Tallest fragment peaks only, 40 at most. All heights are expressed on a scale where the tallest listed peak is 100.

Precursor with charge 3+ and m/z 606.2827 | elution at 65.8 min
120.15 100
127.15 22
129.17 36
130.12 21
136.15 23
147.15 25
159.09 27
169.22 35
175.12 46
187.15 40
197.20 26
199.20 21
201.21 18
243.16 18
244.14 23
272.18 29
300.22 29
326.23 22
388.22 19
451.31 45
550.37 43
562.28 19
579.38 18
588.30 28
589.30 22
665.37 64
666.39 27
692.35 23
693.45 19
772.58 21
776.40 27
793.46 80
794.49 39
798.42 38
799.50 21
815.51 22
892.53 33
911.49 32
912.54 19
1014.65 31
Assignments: y_1 +K (147.15); b_2 +LS (201.21); b_6 (692.35); b_7 +T (793.46); y_1-18 (129.17); y_2-18 (243.16); y_2-17 (244.14); b_7-17 (776.40); imm Y (136.15); b_7+i (794.49)
Likeliest peptide: LSGDRYTMTVDESTNK, 0.90
Mods: none
Error: -2.5 ppm
Share of listed intensity explained: 25%
From protein: non-specific serine/threonine protein kinase (A0A913YCT5)

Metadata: Organism(s): Exaiptasia diaphana. The sample: material: host tissue fraction (symbionts removed). Proteins were subjected to digestion with trypsin. Data were collected with HCD fragmentation on Orbitrap Fusion Lumos. Fragments were measured at unit resolution, so match them within 0.5 m/z.